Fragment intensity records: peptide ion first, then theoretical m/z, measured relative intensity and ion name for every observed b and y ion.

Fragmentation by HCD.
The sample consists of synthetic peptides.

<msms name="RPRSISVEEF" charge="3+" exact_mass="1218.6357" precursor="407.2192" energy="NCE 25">
<mz>166.086 349.209 398.743 463.264 527.786</mz>
<intensity>4004 423 1820 6641 10000</intensity>
<ion>"y1" "b6++" "b7++" "b8++" "b9++"</ion>
</msms>

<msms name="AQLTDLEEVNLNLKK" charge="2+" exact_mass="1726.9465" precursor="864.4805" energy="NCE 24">
<mz>147.113 200.103 275.208 313.187 388.292 414.235 502.335 529.262 615.419 642.346 657.867 708.391 729.462 764.933 828.530 828.962 900.431 957.573 999.499 1086.615 1113.542 1199.699 1226.626 1314.726 1415.774 1453.753 1528.858</mz>
<intensity>1283 10000 1899 4075 989 1868 2075 2651 968 2170 335 4346 3660 9937 3105 1383 1257 4617 1591 6523 217 4238 1049 3960 5107 678 2080</intensity>
<ion>"y1" "b2" "y2" "b3" "y3" "b4" "y4" "b5" "y5" "b6" "y11++" "y12++" "y6" "y13++" "y7" "y14++" "b8" "y8" "b9" "y9" "b10" "y10" "b11" "y11" "y12" "b13" "y13"</ion>
</msms>

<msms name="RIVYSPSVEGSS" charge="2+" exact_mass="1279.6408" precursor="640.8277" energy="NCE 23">
<mz>106.050 193.082 250.103 270.192 358.708 369.261 379.146 402.224 451.758 478.214 516.280 532.324 544.790 588.306 619.356 662.299 716.409 749.331 803.441 902.509 912.395 1011.463 1031.552 1088.573 1175.605</mz>
<intensity>801 3962 2842 536 109 2505 5356 448 1333 891 5728 4155 10000 6172 6143 3411 81 1661 2576 9507 570 141 6792 3789 266</intensity>
<ion>"y1" "y2" "y3" "b2" "b6++" "b3" "y4" "b7++" "b8++" "y5" "b9++" "b4" "b10++" "b11++" "b5" "y7" "b6" "y8" "b7" "b8" "y9" "y10" "b9" "b10" "b11"</ion>
</msms>

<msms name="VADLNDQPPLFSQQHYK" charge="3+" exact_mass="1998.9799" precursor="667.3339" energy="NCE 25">
<mz>147.113 171.113 286.140 288.150 310.176 352.180 395.696 399.224 447.235 469.230 513.267 525.772 574.298 575.294 622.825 628.294 686.854 703.352 744.367 756.352 790.384 801.389 845.913 853.405 857.931 915.444 927.444 937.453 950.963 1050.537 1063.542 1147.589 1210.610 1244.642 1372.701 1487.728</mz>
<intensity>224 3135 4087 44 549 43 247 612 345 388 342 35 520 327 10000 506 943 190 1593 1000 1207 3821 34 270 1659 5015 58 1183 2264 255 137 1362 23 2998 62 32</intensity>
<ion>"y1" "b2" "b3" "y4++" "y2" "y5++" "y6++" "b4" "y3" "y7++" "b5" "y8++" "y9++" "y4" "y10++" "b6" "y11++" "y5" "y12++" "b7" "y6" "y13++" "b15++" "b8" "y14++" "y15++" "b16++" "y7" "y16++" "y8" "b10" "y9" "b11" "y10" "y11" "y12"</ion>
</msms>

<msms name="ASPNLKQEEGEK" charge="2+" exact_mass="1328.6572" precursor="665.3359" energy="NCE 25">
<mz>147.113 159.076 276.155 333.177 370.172 462.219 480.753 483.256 499.251 537.775 586.301 591.262 592.283 611.351 629.817 719.321 739.410 847.416 868.452 960.500 997.495 1054.516 1074.543 1171.595 1183.559</mz>
<intensity>309 207 25 405 116 297 27 294 42 91 10000 146 60 57 989 457 77 695 202 330 186 26 212 391 182</intensity>
<ion>"y1" "b2" "y2" "y3" "b4" "y4" "y8++" "b5" "b9++" "y9++" "y10++" "y5" "b11++" "b6" "y11++" "y6" "b7" "y7" "b8" "y8" "b9" "b10" "y9" "y10" "b11"</ion>
</msms>

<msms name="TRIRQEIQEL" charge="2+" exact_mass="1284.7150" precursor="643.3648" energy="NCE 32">
<mz>132.102 258.156 261.145 328.204 389.203 392.725 449.267 513.296 527.341 577.817 592.841 784.442 897.526 915.489 1028.573</mz>
<intensity>2073 1146 768 532 1137 6123 1962 4338 1113 10000 1082 453 482 694 2030</intensity>
<ion>"y1" "b2" "y2" "b5++" "y3" "b6++" "b7++" "b8++" "b4" "b9++" "y9++" "b6" "b7" "y7" "y8"</ion>
</msms>

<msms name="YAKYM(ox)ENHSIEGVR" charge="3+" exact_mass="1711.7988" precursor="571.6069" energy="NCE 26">
<mz>175.119 235.108 274.187 331.209 363.203 399.217 456.238 458.697 460.251 520.760 526.266 527.227 570.743 573.336 594.277 627.285 660.367 675.809 691.806 720.317 739.856 769.851 775.375 797.426 802.344 916.387 1040.512</mz>
<intensity>875 1954 117 1315 542 1559 1400 108 2092 218 729 2378 2491 3633 1766 632 5859 10000 536 588 8350 196 3682 765 692 540 168</intensity>
<ion>"y1" "b2" "y2" "y3" "b3" "y7++" "y8++" "b7++" "y4" "y9++" "b4" "b8++" "b9++" "y5" "y10++" "b10++" "y6" "y11++" "b11++" "b12++" "y12++" "b13++" "y13++" "y7" "b6" "b7" "y9"</ion>
</msms>

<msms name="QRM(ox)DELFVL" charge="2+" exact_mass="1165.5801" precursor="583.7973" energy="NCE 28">
<mz>132.102 231.170 285.167 338.640 378.239 395.182 468.716 518.250 547.229 676.272 789.356 936.424 1035.493</mz>
<intensity>797 2739 81 384 103 1349 2114 587 300 1108 5381 10000 1332</intensity>
<ion>"y1" "y2" "b2" "b5++" "y3" "b6++" "b7++" "b8++" "b4" "b5" "b6" "b7" "b8"</ion>
</msms>

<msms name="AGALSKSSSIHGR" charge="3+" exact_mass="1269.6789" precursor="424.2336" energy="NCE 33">
<mz>129.066 175.119 185.103 200.103 232.140 369.199 436.241 479.757 536.299 569.315 600.328 656.347 743.379 958.506</mz>
<intensity>3850 2196 2869 2522 3145 5020 4016 7969 3420 2390 2637 3115 10000 1423</intensity>
<ion>"b2" "y1" "y3++" "b3" "y2" "y3" "y8++" "y9++" "y10++" "y5" "y12++" "y6" "y7" "y9"</ion>
</msms>

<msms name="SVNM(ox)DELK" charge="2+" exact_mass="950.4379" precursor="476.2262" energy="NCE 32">
<mz>147.113 187.108 260.197 301.151 326.155 383.176 389.239 432.710 448.186 504.266 563.213 651.302 765.345 864.413</mz>
<intensity>1543 3586 1498 350 86 658 829 209 98 1711 36 1366 10000 145</intensity>
<ion>"y1" "b2" "y2" "b3" "y5++" "y6++" "y3" "y7++" "b4" "y4" "b5" "y5" "y6" "y7"</ion>
</msms>

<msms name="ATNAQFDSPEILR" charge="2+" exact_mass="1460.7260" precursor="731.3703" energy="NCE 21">
<mz>173.092 175.119 287.135 288.203 358.172 401.287 486.231 488.759 530.330 552.788 588.306 627.382 633.299 645.328 695.852 714.414 748.326 829.441 835.358 976.510 1061.453 1104.568 1174.537 1175.605 1287.622 1289.648</mz>
<intensity>428 1019 1989 1471 4351 340 3311 110 154 772 319 3252 2125 2751 544 3535 1210 6240 1071 10000 182 5513 477 2003 534 511</intensity>
<ion>"b2" "y1" "b3" "y2" "b4" "y3" "b5" "y8++" "y4" "y9++" "y10++" "y5" "b6" "y11++" "y12++" "y6" "b7" "y7" "b8" "y8" "b10" "y9" "b11" "y10" "b12" "y11"</ion>
</msms>

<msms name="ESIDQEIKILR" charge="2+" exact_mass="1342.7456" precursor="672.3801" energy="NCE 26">
<mz>175.119 217.082 288.203 330.166 401.287 445.193 450.287 507.801 529.382 564.343 573.251 607.859 642.466 702.294 771.509 815.378 899.567 1014.594 1056.557 1127.678 1169.641</mz>
<intensity>3425 2590 3728 563 4319 1843 4321 5410 5283 8384 872 6992 5894 1696 5239 1227 6235 10000 1881 1447 1512</intensity>
<ion>"y1" "b2" "y2" "b3" "y3" "b4" "y7++" "y8++" "y4" "y9++" "b5" "y10++" "y5" "b6" "y6" "b7" "y7" "y8" "b9" "y9" "b10"</ion>
</msms>